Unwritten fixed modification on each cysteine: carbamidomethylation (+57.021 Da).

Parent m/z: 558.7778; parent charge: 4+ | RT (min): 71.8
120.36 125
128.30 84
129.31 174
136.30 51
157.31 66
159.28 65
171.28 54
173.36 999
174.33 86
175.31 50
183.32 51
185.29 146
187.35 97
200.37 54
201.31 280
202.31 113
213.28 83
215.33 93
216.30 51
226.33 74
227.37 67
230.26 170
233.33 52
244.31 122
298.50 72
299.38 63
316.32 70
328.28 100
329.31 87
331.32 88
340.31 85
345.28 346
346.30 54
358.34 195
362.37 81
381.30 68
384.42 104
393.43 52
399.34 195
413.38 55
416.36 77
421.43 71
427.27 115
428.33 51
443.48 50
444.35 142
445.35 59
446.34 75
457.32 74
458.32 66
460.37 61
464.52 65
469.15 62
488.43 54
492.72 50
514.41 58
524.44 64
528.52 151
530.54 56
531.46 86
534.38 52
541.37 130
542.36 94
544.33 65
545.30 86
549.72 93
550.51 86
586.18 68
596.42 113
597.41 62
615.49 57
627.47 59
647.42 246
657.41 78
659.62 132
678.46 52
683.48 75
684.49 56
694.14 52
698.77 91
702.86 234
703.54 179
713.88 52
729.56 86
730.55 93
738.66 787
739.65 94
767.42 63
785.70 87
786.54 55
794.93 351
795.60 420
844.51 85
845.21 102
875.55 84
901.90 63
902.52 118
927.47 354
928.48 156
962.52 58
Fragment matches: [(362.37, "y4"), (596.42, "y6 +PH"), (683.48, "y7 +S"), (927.47, "y9 +PF"), (528.52, "y10++ +K"), (659.62, "y12++ +FD"), (702.86, "y13++ +S"), (738.66, "y14++ +A"), (794.93, "y15++ +I"), (844.51, "y16++ +V"), (201.31, "b2 +SL"), (545.30, "b5 +DND"), (173.36, "a2"), (928.48, "y9 M+1")]
ID: SLDNDVIASFDKPFSPHGGTK
Confidence: 0.99
Formula: C99H150N26O33 | Theoretical neutral mass: 2231.0859 Da | Mass error: -1.7 ppm | Cleavages seen: 11 of 20 | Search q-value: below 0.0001 | Residues whose order the peaks leave open: S1-L2, D3-D5, F10-D11, P13-F14, P16-H17, G18-K21

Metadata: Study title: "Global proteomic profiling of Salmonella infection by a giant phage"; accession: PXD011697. Experimental condition: organism: Salmonella enterica serovar Typhimurium; material: cells; medium: M9CA medium with glucose. Digestion enzyme: trypsin. Instrument used: Orbitrap Fusion Lumos. Fragment tolerance: 0.5 m/z.